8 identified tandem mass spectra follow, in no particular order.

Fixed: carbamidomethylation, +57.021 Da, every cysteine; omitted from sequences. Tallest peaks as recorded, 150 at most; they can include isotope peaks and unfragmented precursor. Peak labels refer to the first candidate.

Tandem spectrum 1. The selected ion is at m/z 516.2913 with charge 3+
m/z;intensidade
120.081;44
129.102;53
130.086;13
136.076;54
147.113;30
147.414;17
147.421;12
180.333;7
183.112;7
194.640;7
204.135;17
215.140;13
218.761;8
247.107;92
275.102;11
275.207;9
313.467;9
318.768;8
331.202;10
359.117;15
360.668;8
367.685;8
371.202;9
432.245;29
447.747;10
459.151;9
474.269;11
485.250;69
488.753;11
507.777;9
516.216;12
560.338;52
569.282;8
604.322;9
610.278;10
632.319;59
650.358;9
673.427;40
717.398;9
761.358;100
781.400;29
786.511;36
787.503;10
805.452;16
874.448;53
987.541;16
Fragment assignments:
* 120.081 = imm F
* 129.102 = y1-H2O
* 130.086 = y1-NH3
* 147.113 = y1
* 204.135 = y2
* 371.202 = b3
* 432.245 = y4
* 485.250 = b4
* 560.338 = y5
* 604.322 = a5
* 632.319 = b5
* 673.427 = y6
* 761.358 = b6
* 786.511 = y7
* 874.448 = b7
* 987.541 = b8
Candidates:
1. RDVNFELIKVEGK, near certain
Calculated mass: 1545.8515 Da

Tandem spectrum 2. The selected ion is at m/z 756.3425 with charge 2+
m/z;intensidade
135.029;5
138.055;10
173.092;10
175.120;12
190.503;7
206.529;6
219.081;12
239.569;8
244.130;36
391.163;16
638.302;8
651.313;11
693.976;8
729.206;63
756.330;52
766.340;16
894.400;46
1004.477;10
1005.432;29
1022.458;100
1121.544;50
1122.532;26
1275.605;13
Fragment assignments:
* 173.092 = b2
* 175.120 = y1
* 219.081 = AM[+15.9949] internal
* 244.130 = b3
* 391.163 = b4
* 651.313 = y5
* 766.340 = y6
* 894.400 = y7
* 1005.432 = y8-NH3
* 1022.458 = y8
* 1275.605 = y11-CH4SO
Candidates:
1. TAAM[+15.9949]VQQDEEFAR, near certain
Calculated mass: 1510.6722 Da

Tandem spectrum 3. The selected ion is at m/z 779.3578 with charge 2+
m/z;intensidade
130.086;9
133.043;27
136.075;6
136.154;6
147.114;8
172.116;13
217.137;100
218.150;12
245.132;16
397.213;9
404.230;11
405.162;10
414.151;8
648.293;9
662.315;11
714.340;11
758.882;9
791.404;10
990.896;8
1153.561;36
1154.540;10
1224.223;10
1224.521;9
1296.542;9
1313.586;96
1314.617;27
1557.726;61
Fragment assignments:
* 130.086 = y1-NH3
* 133.043 = imm C(cam)
* 147.114 = y1
* 217.137 = a2
* 218.150 = y2
* 245.132 = b2
* 404.230 = y3
* 405.162 = b3
* 648.293 = y10-H2O^2+
* 662.315 = y5
* 1153.561 = y9
* 1313.586 = y10
Candidates:
1. MLCSEFKEEWAK, near certain
Calculated mass: 1556.7003 Da

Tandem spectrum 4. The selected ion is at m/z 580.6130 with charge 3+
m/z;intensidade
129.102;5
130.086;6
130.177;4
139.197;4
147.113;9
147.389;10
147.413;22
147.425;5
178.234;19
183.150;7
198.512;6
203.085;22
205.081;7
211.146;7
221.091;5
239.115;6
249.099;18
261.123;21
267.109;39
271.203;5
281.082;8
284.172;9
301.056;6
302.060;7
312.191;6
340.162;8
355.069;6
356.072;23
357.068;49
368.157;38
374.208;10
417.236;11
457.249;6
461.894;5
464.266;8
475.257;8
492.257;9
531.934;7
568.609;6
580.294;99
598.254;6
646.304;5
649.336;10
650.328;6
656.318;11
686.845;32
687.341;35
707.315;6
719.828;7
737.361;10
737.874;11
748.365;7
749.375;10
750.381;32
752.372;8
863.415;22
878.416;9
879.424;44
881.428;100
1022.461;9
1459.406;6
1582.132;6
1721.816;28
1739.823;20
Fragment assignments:
* 129.102 = y1-H2O
* 130.086 = y1-NH3
* 147.113 = y1
* 239.115 = a2
* 249.099 = b2-H2O
* 267.109 = b2
* 284.172 = y2
* 312.191 = TPI internal
* 340.162 = a3
* 368.157 = b3
* 492.257 = PISGH internal
* 656.318 = y5
* 686.845 = y12^2+
* 687.341 = y12^2+ M+1
* 719.828 = b13-H2O^2+
* 737.361 = y13^2+
* 863.415 = y7-H2O
* 881.428 = y7
* 1739.823 = prec
Candidates:
1. [+42.0106]-SHTPISGHPQGWEHK, very likely
Calculated mass: 1738.8176 Da

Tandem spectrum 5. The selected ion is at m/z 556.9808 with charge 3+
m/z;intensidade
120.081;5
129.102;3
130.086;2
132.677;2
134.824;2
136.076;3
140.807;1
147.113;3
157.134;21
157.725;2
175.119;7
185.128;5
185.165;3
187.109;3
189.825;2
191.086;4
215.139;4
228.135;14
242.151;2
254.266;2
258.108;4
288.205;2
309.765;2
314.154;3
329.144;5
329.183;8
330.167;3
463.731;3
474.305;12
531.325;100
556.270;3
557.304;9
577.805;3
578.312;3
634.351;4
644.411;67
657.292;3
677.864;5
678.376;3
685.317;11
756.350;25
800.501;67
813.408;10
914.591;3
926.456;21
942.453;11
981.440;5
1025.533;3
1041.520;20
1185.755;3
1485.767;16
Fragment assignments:
* 157.134 = AL-CO internal
* 175.119 = y1
* 185.128 = AL internal
* 187.109 = SV internal
* 228.135 = b2
* 242.151 = ALG internal
* 258.108 = QE internal
* 288.205 = y2
* 329.144 = QEA internal
* 329.183 = a3
* 474.305 = y4
* 531.325 = y5
* 644.411 = y6
* 685.317 = b7
* 756.350 = b8
* 800.501 = y8
* 926.456 = b10
* 1025.533 = b11
Candidates:
1. VQEAGAEALGVIGSVIR, near certain
Calculated mass: 1667.9206 Da

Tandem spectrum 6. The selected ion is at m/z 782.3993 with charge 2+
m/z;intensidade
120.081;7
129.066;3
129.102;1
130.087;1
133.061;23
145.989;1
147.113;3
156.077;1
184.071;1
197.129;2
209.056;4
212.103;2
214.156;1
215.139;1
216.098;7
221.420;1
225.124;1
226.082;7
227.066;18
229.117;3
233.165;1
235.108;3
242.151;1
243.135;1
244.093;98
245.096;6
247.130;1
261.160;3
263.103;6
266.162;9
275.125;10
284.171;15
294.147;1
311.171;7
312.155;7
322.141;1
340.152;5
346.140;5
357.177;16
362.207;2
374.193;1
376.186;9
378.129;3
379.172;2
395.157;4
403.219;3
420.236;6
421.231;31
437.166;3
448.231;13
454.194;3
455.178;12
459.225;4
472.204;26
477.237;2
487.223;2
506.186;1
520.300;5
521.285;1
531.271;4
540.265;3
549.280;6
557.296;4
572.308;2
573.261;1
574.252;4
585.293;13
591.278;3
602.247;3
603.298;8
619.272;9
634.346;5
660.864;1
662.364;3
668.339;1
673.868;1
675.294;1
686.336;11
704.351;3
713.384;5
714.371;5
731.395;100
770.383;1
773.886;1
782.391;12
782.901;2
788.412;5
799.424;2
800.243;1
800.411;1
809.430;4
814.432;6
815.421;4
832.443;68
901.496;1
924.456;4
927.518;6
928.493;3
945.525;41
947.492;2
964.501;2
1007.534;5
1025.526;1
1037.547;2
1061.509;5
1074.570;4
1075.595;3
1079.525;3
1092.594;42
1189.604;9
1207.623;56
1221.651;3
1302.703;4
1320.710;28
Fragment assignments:
* 120.081 = imm F
* 129.102 = y1-H2O
* 130.087 = y1-NH3
* 147.113 = y1
* 197.129 = LT-H2O internal
* 212.103 = PN internal
* 214.156 = QL-CO internal
* 215.139 = LT internal
* 216.098 = a2
* 226.082 = b2-H2O
* 227.066 = b2-NH3
* 229.117 = LD internal
* 233.165 = FL-CO internal
* 235.108 = DF-CO internal
* 242.151 = QL internal
* 244.093 = b2
* 245.096 = b2 M+1
* 247.130 = HH-CO internal
* 261.160 = FL internal
* 263.103 = DF internal
* 266.162 = y2-H2O
* 275.125 = HH internal
* 284.171 = y2
* 311.171 = PNV internal
* 340.152 = b3-NH3
* 357.177 = b3
* 362.207 = FLT internal
* 374.193 = VHH internal
* 376.186 = LDF internal
* 403.219 = y3-H2O
* 421.231 = y3
* 448.231 = PNVH internal
* 454.194 = b4-H2O
* 455.178 = b4-NH3
* 472.204 = b4
* 477.237 = DFLT internal
* 520.300 = y4
* 585.293 = PNVHH internal
* 591.278 = a5
* 602.247 = b5-NH3
* 619.272 = b5
* 634.346 = y5
* 660.864 = y11^2+
* 714.371 = y6-NH3
* 731.395 = y6
* 773.886 = prec-NH3^2+
* 814.432 = y7-H2O
* 815.421 = y7-NH3
* 832.443 = y7
* 927.518 = y8-H2O
* 928.493 = y8-NH3
* 945.525 = y8
* 1092.594 = y9
* 1189.604 = y10-H2O
* 1207.623 = y10
* 1302.703 = y11-H2O
* 1320.710 = y11
Candidates:
1. DQLDFLTPNVHHK, near certain
Calculated mass: 1562.7841 Da

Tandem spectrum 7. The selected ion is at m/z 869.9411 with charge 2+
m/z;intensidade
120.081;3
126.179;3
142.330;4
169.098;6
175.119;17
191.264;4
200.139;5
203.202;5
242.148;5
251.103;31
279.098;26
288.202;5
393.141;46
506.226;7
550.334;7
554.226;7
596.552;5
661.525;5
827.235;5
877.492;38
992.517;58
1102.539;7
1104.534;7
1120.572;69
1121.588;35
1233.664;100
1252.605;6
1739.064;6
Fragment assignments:
* 175.119 = y1
* 242.148 = LQ internal
* 251.103 = a2
* 279.098 = b2
* 288.202 = y2
* 393.141 = b3
* 506.226 = b4
* 550.334 = y4
* 877.492 = y7
* 992.517 = y8
* 1120.572 = y9
* 1233.664 = y10
Candidates:
1. DYNLLQDNNVYVLR, near certain
Calculated mass: 1737.8686 Da

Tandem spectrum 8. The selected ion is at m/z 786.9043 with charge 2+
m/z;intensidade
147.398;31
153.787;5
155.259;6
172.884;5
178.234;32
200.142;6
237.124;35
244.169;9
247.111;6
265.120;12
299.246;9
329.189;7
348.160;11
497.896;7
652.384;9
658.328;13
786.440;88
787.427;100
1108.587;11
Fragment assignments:
* 237.124 = a2
* 244.169 = y2
* 247.111 = b2-H2O
* 265.120 = b2
* 348.160 = b3-H2O
* 652.384 = y6
* 1108.587 = y10
Candidates:
1. TYTVDNNISALHPK, very likely
Calculated mass: 1571.7944 Da

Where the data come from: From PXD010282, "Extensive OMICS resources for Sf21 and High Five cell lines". Organisms in this study: Spodoptera frugiperda and Trichoplusia ni. Digestion protease: trypsin. The software merged each recognised isotope cluster into one peak at charge 1.